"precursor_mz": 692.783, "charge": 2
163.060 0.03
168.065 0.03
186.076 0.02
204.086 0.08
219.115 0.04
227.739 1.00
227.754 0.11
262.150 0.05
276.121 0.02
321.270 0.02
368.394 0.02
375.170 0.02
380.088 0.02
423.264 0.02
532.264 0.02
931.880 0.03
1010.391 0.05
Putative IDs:
1. M[Oxidation]VQSGGC[Carbamidomethyl]SANDSR (0.60)
Precursor neutral mass: 1383.551 Da
Peak identities: 262.15 = y2; 1010.39 = y10; 219.12 = a2; 375.17 = b3

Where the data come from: The protease used was trypsin. Fragmentation used: HCD.